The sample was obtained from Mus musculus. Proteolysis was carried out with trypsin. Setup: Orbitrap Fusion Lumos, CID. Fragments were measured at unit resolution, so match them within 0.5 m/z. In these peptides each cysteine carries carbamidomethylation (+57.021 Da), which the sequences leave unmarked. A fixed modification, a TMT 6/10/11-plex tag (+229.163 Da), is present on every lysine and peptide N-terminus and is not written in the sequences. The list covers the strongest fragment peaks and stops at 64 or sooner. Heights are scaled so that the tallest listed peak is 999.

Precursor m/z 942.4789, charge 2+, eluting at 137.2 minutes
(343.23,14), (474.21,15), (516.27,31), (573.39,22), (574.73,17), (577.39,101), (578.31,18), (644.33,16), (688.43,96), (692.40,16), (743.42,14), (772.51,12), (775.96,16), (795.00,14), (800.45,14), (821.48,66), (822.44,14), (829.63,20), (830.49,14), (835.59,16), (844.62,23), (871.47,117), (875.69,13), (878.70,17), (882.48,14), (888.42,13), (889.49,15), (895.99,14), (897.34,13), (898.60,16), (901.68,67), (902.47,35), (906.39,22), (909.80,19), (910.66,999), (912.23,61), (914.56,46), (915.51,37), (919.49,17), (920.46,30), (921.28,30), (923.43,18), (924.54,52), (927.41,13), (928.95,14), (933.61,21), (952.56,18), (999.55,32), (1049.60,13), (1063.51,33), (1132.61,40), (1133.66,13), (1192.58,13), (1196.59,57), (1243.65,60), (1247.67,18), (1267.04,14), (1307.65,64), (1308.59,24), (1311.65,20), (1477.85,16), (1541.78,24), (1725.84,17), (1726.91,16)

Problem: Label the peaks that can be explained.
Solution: 577.39 (y4+), 692.40 (y5+), 821.48 (y6+), 1196.59 (y9+), 1311.65 (y10+), 1541.78 (y12+), 573.39 (b3+), 688.43 (b4+), 1063.51 (b7+), 1192.58 (b8+), 1307.65 (b9+), 516.27 (y8-H2O++), 920.46 (a6+), 933.61 (precursor-H2O++), 578.31 (y4+ 13C), 822.44 (y6+ 13C), 1308.59 (b9+ 13C)

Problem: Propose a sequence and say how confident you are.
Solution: IMVDM(ox)LDEDGSGK - 0.99

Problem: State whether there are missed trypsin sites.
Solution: No missed cleavages.

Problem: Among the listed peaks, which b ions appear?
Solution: b3, b4, b7, b8 and b9.

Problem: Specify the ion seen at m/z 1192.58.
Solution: Peak m/z 1192.58 -> b8+: the first 8 residues (IMVDMLDE), charge 1+.

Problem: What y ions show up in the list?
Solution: y4, y5, y6, y9, y10 and y12.